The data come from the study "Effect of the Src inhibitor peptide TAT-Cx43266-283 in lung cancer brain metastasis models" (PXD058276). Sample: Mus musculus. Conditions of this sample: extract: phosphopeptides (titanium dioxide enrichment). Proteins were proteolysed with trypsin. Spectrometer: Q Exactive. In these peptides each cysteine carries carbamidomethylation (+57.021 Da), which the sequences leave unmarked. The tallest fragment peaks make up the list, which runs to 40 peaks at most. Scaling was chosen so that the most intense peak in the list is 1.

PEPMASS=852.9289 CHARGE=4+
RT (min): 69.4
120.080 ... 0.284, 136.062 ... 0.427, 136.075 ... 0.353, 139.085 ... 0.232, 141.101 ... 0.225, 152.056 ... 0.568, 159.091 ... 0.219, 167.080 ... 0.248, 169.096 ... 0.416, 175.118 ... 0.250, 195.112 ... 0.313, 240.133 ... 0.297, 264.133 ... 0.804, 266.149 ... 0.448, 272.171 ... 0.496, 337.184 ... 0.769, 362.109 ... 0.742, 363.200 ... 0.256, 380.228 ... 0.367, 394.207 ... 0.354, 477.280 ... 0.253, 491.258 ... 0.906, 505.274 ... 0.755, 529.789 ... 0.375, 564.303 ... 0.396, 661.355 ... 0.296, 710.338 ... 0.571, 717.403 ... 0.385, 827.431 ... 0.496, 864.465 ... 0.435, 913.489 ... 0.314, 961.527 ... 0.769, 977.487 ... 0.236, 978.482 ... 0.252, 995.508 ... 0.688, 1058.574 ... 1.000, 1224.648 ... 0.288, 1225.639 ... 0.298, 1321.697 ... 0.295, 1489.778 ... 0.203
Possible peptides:
  NQQQGLTGPAPPPAQPPAAPAPPS[Phospho]PPFGFQLPR	highly likely, 90%
Calculated monoisotopic mass: 3407.6816 Da
Explained intensity: 75%
Bond coverage: 8 of 32
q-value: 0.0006
From protein: mRNA decay activator protein ZFP36L2 (Zfp36l2, P23949)
Position in protein: 393-425
Species: Mus musculus
Fragment ions: 175.118 (y1 +R), 272.171 (y2 +P), 717.403 (y6), 864.465 (y7 +F), 961.527 (y8 +P), 1058.574 (y9 +P), 529.789 (y9++), 710.338 (y12++ +PPS[Phospho]), 995.508 (b10), 564.303 (y10-H3PO4++), 1224.648 (y11-H3PO4), 1321.697 (y12-H3PO4), 661.355 (y12-H3PO4++), 1489.778 (y14-H3PO4), 913.489 (y18-H3PO4++), 977.487 (b10-H2O), 978.482 (b10-NH3), 141.101 (int. PA-CO), 169.096 (int. PA), 195.112 (int. PP), 240.133 (int. PAA), 266.149 (int. PAP), 337.184 (int. PPAA), 362.109 (int. PPS[Phospho]), 363.200 (int. PAPP), 394.207 (int. PPAQ), 491.258 (int. PPPAQ), 505.274 (int. PPAAPA), 120.080 (Imm-F)